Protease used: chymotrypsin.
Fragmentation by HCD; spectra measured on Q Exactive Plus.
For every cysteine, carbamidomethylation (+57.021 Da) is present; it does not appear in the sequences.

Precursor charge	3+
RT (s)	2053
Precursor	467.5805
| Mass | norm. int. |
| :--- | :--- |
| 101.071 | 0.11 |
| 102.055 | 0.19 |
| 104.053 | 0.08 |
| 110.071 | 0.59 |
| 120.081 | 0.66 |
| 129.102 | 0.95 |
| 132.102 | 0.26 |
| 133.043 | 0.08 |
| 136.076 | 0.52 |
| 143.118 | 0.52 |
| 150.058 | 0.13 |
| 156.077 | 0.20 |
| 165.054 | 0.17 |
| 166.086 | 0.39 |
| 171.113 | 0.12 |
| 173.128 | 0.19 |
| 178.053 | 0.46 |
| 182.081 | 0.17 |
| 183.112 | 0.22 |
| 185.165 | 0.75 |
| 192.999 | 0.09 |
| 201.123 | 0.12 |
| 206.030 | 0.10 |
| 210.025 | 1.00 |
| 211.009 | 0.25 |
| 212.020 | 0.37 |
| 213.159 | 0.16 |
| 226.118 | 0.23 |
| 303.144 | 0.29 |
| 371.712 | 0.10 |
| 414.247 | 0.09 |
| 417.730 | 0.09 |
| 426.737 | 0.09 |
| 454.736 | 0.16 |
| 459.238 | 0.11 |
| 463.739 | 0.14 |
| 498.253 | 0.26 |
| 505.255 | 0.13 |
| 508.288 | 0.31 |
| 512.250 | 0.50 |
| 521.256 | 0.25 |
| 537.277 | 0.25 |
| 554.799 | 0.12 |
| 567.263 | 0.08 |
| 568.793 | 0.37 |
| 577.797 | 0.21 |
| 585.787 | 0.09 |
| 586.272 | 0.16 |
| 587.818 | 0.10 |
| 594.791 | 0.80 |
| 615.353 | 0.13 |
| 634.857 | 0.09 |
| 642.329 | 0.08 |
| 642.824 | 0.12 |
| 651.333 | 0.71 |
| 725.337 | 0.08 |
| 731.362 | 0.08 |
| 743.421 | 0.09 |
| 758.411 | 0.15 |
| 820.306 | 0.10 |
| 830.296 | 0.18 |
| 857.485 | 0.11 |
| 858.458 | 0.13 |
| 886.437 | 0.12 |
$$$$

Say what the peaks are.
- 110.071: immonium H
- 120.081: immonium F
- 166.086: y1
- 185.165: a2
- 213.159: b2
- 303.144: y2
- 459.238: y4
- 537.277: y9++
- 585.787: y10-H2O++
- 586.272: y10-NH3++
- 594.791: y10++
- 642.329: y11-H2O++
- 642.824: y11-NH3++
- 651.333: y11++
- 858.458: y7

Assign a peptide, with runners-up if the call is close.
VLDNTDRKGVHF (confidence 0.99)